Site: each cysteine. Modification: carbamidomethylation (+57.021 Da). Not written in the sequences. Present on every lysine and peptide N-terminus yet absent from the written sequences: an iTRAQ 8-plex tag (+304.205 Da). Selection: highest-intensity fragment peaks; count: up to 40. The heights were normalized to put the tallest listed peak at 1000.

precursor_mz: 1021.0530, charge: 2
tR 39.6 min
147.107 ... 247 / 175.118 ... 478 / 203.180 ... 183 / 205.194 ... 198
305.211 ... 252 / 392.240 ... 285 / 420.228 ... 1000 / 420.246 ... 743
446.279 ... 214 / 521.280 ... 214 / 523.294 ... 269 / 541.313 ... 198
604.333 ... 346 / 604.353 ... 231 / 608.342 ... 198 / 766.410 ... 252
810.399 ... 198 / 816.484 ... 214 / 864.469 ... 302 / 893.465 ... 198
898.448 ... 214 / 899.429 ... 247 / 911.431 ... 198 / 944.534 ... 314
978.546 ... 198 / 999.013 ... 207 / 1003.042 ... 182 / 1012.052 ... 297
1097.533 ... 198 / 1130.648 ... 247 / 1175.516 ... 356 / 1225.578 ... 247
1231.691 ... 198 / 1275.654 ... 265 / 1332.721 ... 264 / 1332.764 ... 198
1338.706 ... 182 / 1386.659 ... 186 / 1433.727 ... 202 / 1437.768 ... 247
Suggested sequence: DTSTTTWQIVSATVAR, probability 99%
Modified residues: only the fixed ones | Precursor mass error: +5.9 ppm | Backbone bonds with an ion: 11 of 15 | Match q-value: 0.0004 | From protein: Titin (TTN, A0ABI8A553) | Residues: 24425-24440 | Taxon: Felis catus | Precursor neutral mass: 2040.091 Da | Residues the ladder does not order: S3-T4, S11-A12, T13-A15
Explained peaks:
* 175.118 = y1
* 305.211 = cleaved tag
* 392.240 = a1
* 420.246 = b1
* 446.279 = y4
* 521.280 = b2
* 604.333 = y6
* 810.399 = b5
* 816.484 = y8
* 893.465 = b6-18
* 944.534 = y9
* 1012.052 = parent-18^2
* 1097.533 = b7
* 1130.648 = y10
* 1225.578 = b8
* 1231.691 = y11
* 1332.721 = y12
* 1338.706 = b9
* 1437.768 = b10

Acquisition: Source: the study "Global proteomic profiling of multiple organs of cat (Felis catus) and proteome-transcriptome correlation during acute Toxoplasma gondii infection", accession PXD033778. Species: Felis catus. Sample details: time: 7 days post-infection. Enzyme used for proteolysis: trypsin. Acquisition instrument: TripleTOF 5600.